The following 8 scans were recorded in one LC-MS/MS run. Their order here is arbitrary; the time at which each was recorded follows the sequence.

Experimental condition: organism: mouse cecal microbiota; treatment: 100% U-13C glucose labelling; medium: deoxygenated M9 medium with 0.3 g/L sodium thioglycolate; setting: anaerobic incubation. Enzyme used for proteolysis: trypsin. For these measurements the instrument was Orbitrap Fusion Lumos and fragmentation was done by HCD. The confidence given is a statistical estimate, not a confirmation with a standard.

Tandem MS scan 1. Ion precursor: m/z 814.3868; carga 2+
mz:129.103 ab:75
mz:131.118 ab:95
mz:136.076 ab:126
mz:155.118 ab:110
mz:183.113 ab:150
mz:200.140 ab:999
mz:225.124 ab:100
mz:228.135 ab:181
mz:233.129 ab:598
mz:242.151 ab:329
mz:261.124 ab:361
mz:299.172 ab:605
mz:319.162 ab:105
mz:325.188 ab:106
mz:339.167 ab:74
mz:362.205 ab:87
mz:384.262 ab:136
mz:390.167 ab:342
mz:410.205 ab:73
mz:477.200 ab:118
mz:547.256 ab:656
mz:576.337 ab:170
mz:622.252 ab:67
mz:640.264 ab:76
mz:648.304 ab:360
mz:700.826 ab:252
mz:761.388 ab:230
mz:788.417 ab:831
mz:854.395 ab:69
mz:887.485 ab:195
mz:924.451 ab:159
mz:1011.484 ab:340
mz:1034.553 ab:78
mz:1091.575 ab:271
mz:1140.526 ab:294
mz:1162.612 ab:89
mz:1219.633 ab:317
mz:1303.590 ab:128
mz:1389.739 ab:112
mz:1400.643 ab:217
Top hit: NLPYESYITPMGDK, probability 0.99
Fragment matches:
mz:129.103 ab:75 (y1-H2O)
mz:131.118 ab:95 (none)
mz:136.076 ab:126 (Y immonium)
mz:155.118 ab:110 (none)
mz:183.113 ab:150 (none)
mz:200.140 ab:999 (a2)
mz:225.124 ab:100 (none)
mz:228.135 ab:181 (b2)
mz:233.129 ab:598 (int PY-CO)
mz:242.151 ab:329 (none)
mz:261.124 ab:361 (int PY)
mz:299.172 ab:605 (none)
mz:319.162 ab:105 (y3)
mz:325.188 ab:106 (b3)
mz:339.167 ab:74 (none)
mz:362.205 ab:87 (none)
mz:384.262 ab:136 (none)
mz:390.167 ab:342 (int PYE)
mz:410.205 ab:73 (none)
mz:477.200 ab:118 (int PYES)
mz:547.256 ab:656 (y5)
mz:576.337 ab:170 (none)
mz:622.252 ab:67 (none)
mz:640.264 ab:76 (int PYESY)
mz:648.304 ab:360 (y6)
mz:700.826 ab:252 (y12 2+)
mz:761.388 ab:230 (y7)
mz:788.417 ab:831 (none)
mz:854.395 ab:69 (none)
mz:887.485 ab:195 (none)
mz:924.451 ab:159 (y8)
mz:1011.484 ab:340 (y9)
mz:1034.553 ab:78 (none)
mz:1091.575 ab:271 (none)
mz:1140.526 ab:294 (y10)
mz:1162.612 ab:89 (none)
mz:1219.633 ab:317 (none)
mz:1303.590 ab:128 (y11)
mz:1389.739 ab:112 (none)
mz:1400.643 ab:217 (y12)
Eluted at 55.3 min

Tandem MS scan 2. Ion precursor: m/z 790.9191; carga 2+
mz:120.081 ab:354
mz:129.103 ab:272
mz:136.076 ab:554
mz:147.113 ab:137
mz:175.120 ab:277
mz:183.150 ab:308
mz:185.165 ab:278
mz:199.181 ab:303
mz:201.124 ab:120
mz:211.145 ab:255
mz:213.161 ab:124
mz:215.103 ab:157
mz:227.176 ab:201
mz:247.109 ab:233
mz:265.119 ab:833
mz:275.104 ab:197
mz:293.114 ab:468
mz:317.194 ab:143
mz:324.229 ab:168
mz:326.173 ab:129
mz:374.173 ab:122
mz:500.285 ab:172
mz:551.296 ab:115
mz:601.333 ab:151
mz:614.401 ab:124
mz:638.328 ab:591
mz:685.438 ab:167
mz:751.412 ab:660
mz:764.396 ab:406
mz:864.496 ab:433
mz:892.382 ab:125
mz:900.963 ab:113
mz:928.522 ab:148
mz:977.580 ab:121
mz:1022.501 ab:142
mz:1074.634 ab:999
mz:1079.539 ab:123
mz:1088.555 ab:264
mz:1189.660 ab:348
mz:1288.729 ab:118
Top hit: EYVDPLLISYVNR, probability 0.99
Fragment matches:
mz:120.081 ab:354 (none)
mz:129.103 ab:272 (none)
mz:136.076 ab:554 (Y immonium)
mz:147.113 ab:137 (none)
mz:175.120 ab:277 (y1)
mz:183.150 ab:308 (int PL-CO)
mz:185.165 ab:278 (none)
mz:199.181 ab:303 (int LL-CO)
mz:201.124 ab:120 (int IS)
mz:211.145 ab:255 (int PL)
mz:213.161 ab:124 (none)
mz:215.103 ab:157 (int VD)
mz:227.176 ab:201 (int LL)
mz:247.109 ab:233 (none)
mz:265.119 ab:833 (a2)
mz:275.104 ab:197 (b2-H2O)
mz:293.114 ab:468 (b2)
mz:317.194 ab:143 (none)
mz:324.229 ab:168 (int PLL)
mz:326.173 ab:129 (int DPL)
mz:374.173 ab:122 (b3-H2O)
mz:500.285 ab:172 (none)
mz:551.296 ab:115 (y4)
mz:601.333 ab:151 (none)
mz:614.401 ab:124 (none)
mz:638.328 ab:591 (y5)
mz:685.438 ab:167 (none)
mz:751.412 ab:660 (y6)
mz:764.396 ab:406 (none)
mz:864.496 ab:433 (y7)
mz:892.382 ab:125 (none)
mz:900.963 ab:113 (none)
mz:928.522 ab:148 (none)
mz:977.580 ab:121 (y8)
mz:1022.501 ab:142 (none)
mz:1074.634 ab:999 (y9)
mz:1079.539 ab:123 (none)
mz:1088.555 ab:264 (none)
mz:1189.660 ab:348 (y10)
mz:1288.729 ab:118 (y11)
Eluted at 69.7 min

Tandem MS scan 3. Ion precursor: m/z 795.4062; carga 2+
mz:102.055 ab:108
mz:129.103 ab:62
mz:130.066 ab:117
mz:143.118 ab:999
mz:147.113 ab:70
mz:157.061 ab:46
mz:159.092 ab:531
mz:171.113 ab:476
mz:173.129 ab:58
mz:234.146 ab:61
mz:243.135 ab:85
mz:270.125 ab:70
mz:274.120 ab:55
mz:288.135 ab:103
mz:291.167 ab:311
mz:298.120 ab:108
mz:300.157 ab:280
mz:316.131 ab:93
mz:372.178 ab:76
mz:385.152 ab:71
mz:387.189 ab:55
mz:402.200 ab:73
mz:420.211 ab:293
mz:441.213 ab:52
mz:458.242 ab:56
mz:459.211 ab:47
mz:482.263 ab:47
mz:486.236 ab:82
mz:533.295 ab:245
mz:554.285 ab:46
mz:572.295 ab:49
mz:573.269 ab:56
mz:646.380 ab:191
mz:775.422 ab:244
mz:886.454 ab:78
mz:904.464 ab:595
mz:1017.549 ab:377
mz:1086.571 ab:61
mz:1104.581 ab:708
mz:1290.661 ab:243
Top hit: GLEWSIEELLEGSK, probability 0.99
Fragment matches:
mz:102.055 ab:108 (E immonium)
mz:129.103 ab:62 (y1-H2O)
mz:130.066 ab:117 (none)
mz:143.118 ab:999 (a2)
mz:147.113 ab:70 (y1)
mz:157.061 ab:46 (none)
mz:159.092 ab:531 (W immonium)
mz:171.113 ab:476 (b2)
mz:173.129 ab:58 (none)
mz:234.146 ab:61 (y2)
mz:243.135 ab:85 (int LE)
mz:270.125 ab:70 (none)
mz:274.120 ab:55 (int WS)
mz:288.135 ab:103 (int EW-CO)
mz:291.167 ab:311 (y3)
mz:298.120 ab:108 (int EW-H2O)
mz:300.157 ab:280 (b3)
mz:316.131 ab:93 (int EW)
mz:372.178 ab:76 (int IEE)
mz:385.152 ab:71 (none)
mz:387.189 ab:55 (int LEGS)
mz:402.200 ab:73 (y4-H2O)
mz:420.211 ab:293 (y4)
mz:441.213 ab:52 (none)
mz:458.242 ab:56 (a4)
mz:459.211 ab:47 (int SIEE)
mz:482.263 ab:47 (none)
mz:486.236 ab:82 (b4)
mz:533.295 ab:245 (y5)
mz:554.285 ab:46 (none)
mz:572.295 ab:49 (none)
mz:573.269 ab:56 (b5)
mz:646.380 ab:191 (y6)
mz:775.422 ab:244 (y7)
mz:886.454 ab:78 (y8-H2O)
mz:904.464 ab:595 (y8)
mz:1017.549 ab:377 (y9)
mz:1086.571 ab:61 (y10-H2O)
mz:1104.581 ab:708 (y10)
mz:1290.661 ab:243 (y11)
Eluted at 77.8 min

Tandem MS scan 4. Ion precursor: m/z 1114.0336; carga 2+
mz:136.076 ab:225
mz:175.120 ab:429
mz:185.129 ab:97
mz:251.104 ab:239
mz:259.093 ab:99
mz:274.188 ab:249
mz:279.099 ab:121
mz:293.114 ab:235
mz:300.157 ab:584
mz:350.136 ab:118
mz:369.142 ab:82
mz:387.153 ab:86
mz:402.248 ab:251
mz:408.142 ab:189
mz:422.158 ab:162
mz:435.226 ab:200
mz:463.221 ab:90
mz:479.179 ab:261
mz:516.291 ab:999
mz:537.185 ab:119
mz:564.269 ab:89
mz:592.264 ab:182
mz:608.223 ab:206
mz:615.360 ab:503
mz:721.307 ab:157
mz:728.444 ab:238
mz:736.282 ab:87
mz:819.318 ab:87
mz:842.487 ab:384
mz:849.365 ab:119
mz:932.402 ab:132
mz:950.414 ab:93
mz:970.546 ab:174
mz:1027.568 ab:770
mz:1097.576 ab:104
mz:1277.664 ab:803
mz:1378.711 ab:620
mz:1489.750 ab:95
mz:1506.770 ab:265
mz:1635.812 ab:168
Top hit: IADYEEQTYSGQNLVNQVR, probability 0.99
Fragment matches:
mz:136.076 ab:225 (Y immonium)
mz:175.120 ab:429 (y1)
mz:185.129 ab:97 (b2)
mz:251.104 ab:239 (int YS)
mz:259.093 ab:99 (int EE)
mz:274.188 ab:249 (y2)
mz:279.099 ab:121 (int DY)
mz:293.114 ab:235 (int YE)
mz:300.157 ab:584 (b3)
mz:350.136 ab:118 (int ADY)
mz:369.142 ab:82 (int EEQ-H2O)
mz:387.153 ab:86 (int EEQ)
mz:402.248 ab:251 (y3)
mz:408.142 ab:189 (int DYE)
mz:422.158 ab:162 (int YEE)
mz:435.226 ab:200 (a4)
mz:463.221 ab:90 (b4)
mz:479.179 ab:261 (int ADYE)
mz:516.291 ab:999 (y4)
mz:537.185 ab:119 (int DYEE)
mz:564.269 ab:89 (a5)
mz:592.264 ab:182 (b5)
mz:608.223 ab:206 (none)
mz:615.360 ab:503 (y5)
mz:721.307 ab:157 (b6)
mz:728.444 ab:238 (y6)
mz:736.282 ab:87 (none)
mz:819.318 ab:87 (none)
mz:842.487 ab:384 (y7)
mz:849.365 ab:119 (b7)
mz:932.402 ab:132 (b8-H2O)
mz:950.414 ab:93 (b8)
mz:970.546 ab:174 (y8)
mz:1027.568 ab:770 (y9)
mz:1097.576 ab:104 (y10-NH3)
mz:1277.664 ab:803 (y11)
mz:1378.711 ab:620 (y12)
mz:1489.750 ab:95 (y13-NH3)
mz:1506.770 ab:265 (y13)
mz:1635.812 ab:168 (y14)
Eluted at 46.3 min

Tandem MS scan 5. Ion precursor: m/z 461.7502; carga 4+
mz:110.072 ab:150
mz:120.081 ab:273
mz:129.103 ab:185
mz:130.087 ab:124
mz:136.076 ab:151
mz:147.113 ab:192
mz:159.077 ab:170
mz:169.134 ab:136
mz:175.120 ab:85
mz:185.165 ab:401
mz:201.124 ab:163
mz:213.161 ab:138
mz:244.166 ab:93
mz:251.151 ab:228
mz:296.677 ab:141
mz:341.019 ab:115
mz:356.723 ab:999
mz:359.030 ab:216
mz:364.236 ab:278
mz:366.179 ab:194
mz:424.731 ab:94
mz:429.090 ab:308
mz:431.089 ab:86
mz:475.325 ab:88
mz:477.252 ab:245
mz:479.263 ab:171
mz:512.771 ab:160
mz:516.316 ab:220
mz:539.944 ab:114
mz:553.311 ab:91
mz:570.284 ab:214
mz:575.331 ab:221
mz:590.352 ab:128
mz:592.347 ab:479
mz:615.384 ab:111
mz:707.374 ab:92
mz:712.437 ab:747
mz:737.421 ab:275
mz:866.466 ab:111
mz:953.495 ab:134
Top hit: IIHIDIDASEFDKTVK, probability 0.99
Fragment matches:
mz:110.072 ab:150 (H immonium)
mz:120.081 ab:273 (F immonium)
mz:129.103 ab:185 (y1-H2O)
mz:130.087 ab:124 (y1-NH3)
mz:136.076 ab:151 (none)
mz:147.113 ab:192 (y1)
mz:159.077 ab:170 (none)
mz:169.134 ab:136 (none)
mz:175.120 ab:85 (none)
mz:185.165 ab:401 (none)
mz:201.124 ab:163 (none)
mz:213.161 ab:138 (none)
mz:244.166 ab:93 (none)
mz:251.151 ab:228 (none)
mz:296.677 ab:141 (b5 2+)
mz:341.019 ab:115 (none)
mz:356.723 ab:999 (none)
mz:359.030 ab:216 (none)
mz:364.236 ab:278 (b3)
mz:366.179 ab:194 (int HID)
mz:424.731 ab:94 (y7-H2O 2+)
mz:429.090 ab:308 (none)
mz:431.089 ab:86 (none)
mz:475.325 ab:88 (y4)
mz:477.252 ab:245 (y8 2+)
mz:479.263 ab:171 (int IHID)
mz:512.771 ab:160 (y9 2+)
mz:516.316 ab:220 (none)
mz:539.944 ab:114 (y14 3+)
mz:553.311 ab:91 (none)
mz:570.284 ab:214 (y10 2+)
mz:575.331 ab:221 (none)
mz:590.352 ab:128 (y5)
mz:592.347 ab:479 (b5)
mz:615.384 ab:111 (none)
mz:707.374 ab:92 (none)
mz:712.437 ab:747 (none)
mz:737.421 ab:275 (y6)
mz:866.466 ab:111 (y7)
mz:953.495 ab:134 (y8)
Eluted at 51.2 min

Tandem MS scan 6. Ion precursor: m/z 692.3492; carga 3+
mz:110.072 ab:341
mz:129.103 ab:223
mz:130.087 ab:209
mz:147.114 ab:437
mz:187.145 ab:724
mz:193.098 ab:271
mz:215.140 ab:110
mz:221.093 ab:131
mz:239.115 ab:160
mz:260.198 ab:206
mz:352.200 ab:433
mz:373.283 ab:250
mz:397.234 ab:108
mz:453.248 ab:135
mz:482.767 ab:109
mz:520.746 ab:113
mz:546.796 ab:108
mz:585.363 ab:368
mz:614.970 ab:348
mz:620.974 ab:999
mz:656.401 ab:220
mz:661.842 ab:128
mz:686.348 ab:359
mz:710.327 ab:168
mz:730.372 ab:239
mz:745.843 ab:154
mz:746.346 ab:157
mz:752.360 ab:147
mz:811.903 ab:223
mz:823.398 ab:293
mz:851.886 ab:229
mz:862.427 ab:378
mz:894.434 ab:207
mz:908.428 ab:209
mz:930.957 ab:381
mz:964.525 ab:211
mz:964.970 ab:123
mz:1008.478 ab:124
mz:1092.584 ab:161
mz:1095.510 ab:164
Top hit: TIHTYHTEGAGGGHAPDLLK, probability 0.99
Fragment matches:
mz:110.072 ab:341 (H immonium)
mz:129.103 ab:223 (y1-H2O)
mz:130.087 ab:209 (y1-NH3)
mz:147.114 ab:437 (y1)
mz:187.145 ab:724 (y3 2+)
mz:193.098 ab:271 (none)
mz:215.140 ab:110 (b2)
mz:221.093 ab:131 (none)
mz:239.115 ab:160 (int HT)
mz:260.198 ab:206 (y2)
mz:352.200 ab:433 (b3)
mz:373.283 ab:250 (y3)
mz:397.234 ab:108 (y7 2+)
mz:453.248 ab:135 (b4)
mz:482.767 ab:109 (y10 2+)
mz:520.746 ab:113 (b9 2+)
mz:546.796 ab:108 (y12 2+)
mz:585.363 ab:368 (y5)
mz:614.970 ab:348 (none)
mz:620.974 ab:999 (y18 3+)
mz:656.401 ab:220 (y6)
mz:661.842 ab:128 (y14 2+)
mz:686.348 ab:359 (p-H2O 3+)
mz:710.327 ab:168 (b14 2+)
mz:730.372 ab:239 (y15 2+)
mz:745.843 ab:154 (b15 2+)
mz:746.346 ab:157 (b15 2+ isotope)
mz:752.360 ab:147 (none)
mz:811.903 ab:223 (y16 2+)
mz:823.398 ab:293 (none)
mz:851.886 ab:229 (b17 2+)
mz:862.427 ab:378 (y17 2+)
mz:894.434 ab:207 (none)
mz:908.428 ab:209 (b18 2+)
mz:930.957 ab:381 (y18 2+)
mz:964.525 ab:211 (y10)
mz:964.970 ab:123 (b19 2+)
mz:1008.478 ab:124 (none)
mz:1092.584 ab:161 (y12)
mz:1095.510 ab:164 (none)
Eluted at 16.2 min

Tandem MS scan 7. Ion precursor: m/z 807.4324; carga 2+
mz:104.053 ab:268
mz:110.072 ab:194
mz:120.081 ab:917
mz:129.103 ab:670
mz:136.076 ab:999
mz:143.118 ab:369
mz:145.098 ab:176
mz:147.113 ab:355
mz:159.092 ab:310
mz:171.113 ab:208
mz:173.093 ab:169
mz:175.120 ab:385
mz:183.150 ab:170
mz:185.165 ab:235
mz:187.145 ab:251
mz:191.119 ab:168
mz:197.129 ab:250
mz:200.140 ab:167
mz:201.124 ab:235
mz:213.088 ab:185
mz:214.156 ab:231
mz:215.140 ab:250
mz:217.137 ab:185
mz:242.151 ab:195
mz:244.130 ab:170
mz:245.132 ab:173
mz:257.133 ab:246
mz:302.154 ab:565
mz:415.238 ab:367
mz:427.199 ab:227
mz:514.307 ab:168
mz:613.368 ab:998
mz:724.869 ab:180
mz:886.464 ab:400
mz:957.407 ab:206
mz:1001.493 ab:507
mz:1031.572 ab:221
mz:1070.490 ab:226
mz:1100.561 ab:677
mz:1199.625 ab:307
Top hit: GIMLVVDGTDPELVR, probability 0.99
Fragment matches:
mz:104.053 ab:268 (M immonium)
mz:110.072 ab:194 (none)
mz:120.081 ab:917 (none)
mz:129.103 ab:670 (none)
mz:136.076 ab:999 (none)
mz:143.118 ab:369 (a2)
mz:145.098 ab:176 (none)
mz:147.113 ab:355 (none)
mz:159.092 ab:310 (none)
mz:171.113 ab:208 (b2)
mz:173.093 ab:169 (none)
mz:175.120 ab:385 (y1)
mz:183.150 ab:170 (none)
mz:185.165 ab:235 (none)
mz:187.145 ab:251 (none)
mz:191.119 ab:168 (none)
mz:197.129 ab:250 (none)
mz:200.140 ab:167 (none)
mz:201.124 ab:235 (none)
mz:213.088 ab:185 (none)
mz:214.156 ab:231 (none)
mz:215.140 ab:250 (none)
mz:217.137 ab:185 (none)
mz:242.151 ab:195 (none)
mz:244.130 ab:170 (none)
mz:245.132 ab:173 (none)
mz:257.133 ab:246 (none)
mz:302.154 ab:565 (b3)
mz:415.238 ab:367 (b4)
mz:427.199 ab:227 (none)
mz:514.307 ab:168 (b5)
mz:613.368 ab:998 (none)
mz:724.869 ab:180 (none)
mz:886.464 ab:400 (none)
mz:957.407 ab:206 (none)
mz:1001.493 ab:507 (b10)
mz:1031.572 ab:221 (none)
mz:1070.490 ab:226 (none)
mz:1100.561 ab:677 (y10)
mz:1199.625 ab:307 (y11)
Eluted at 64.5 min

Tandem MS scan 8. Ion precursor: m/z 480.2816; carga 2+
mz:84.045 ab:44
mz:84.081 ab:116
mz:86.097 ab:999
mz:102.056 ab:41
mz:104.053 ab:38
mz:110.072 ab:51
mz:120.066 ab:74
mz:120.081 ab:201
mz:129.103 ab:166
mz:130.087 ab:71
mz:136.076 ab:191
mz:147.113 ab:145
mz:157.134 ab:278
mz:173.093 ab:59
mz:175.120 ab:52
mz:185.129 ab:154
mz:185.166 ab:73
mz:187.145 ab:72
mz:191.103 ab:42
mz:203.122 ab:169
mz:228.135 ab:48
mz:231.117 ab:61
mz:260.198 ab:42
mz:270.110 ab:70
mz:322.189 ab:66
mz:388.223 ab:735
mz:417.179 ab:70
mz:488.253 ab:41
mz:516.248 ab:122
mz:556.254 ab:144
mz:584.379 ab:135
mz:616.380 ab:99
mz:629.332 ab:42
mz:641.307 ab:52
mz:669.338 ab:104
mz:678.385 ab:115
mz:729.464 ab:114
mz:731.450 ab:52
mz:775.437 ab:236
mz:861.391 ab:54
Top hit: IAPGDFVIK, probability 0.98
Fragment matches:
mz:84.045 ab:44 (none)
mz:84.081 ab:116 (K-NH3 immonium)
mz:86.097 ab:999 (L/I immonium)
mz:102.056 ab:41 (none)
mz:104.053 ab:38 (none)
mz:110.072 ab:51 (none)
mz:120.066 ab:74 (none)
mz:120.081 ab:201 (F immonium)
mz:129.103 ab:166 (y1-H2O)
mz:130.087 ab:71 (y1-NH3)
mz:136.076 ab:191 (none)
mz:147.113 ab:145 (y1)
mz:157.134 ab:278 (a2)
mz:173.093 ab:59 (none)
mz:175.120 ab:52 (none)
mz:185.129 ab:154 (b2)
mz:185.166 ab:73 (none)
mz:187.145 ab:72 (none)
mz:191.103 ab:42 (none)
mz:203.122 ab:169 (none)
mz:228.135 ab:48 (none)
mz:231.117 ab:61 (none)
mz:260.198 ab:42 (y2)
mz:270.110 ab:70 (int PGD)
mz:322.189 ab:66 (none)
mz:388.223 ab:735 (y7 2+)
mz:417.179 ab:70 (int PGDF)
mz:488.253 ab:41 (none)
mz:516.248 ab:122 (int PGDFV)
mz:556.254 ab:144 (none)
mz:584.379 ab:135 (none)
mz:616.380 ab:99 (none)
mz:629.332 ab:42 (int PGDFVI)
mz:641.307 ab:52 (none)
mz:669.338 ab:104 (none)
mz:678.385 ab:115 (y6)
mz:729.464 ab:114 (none)
mz:731.450 ab:52 (none)
mz:775.437 ab:236 (y7)
mz:861.391 ab:54 (none)
Eluted at 42.2 min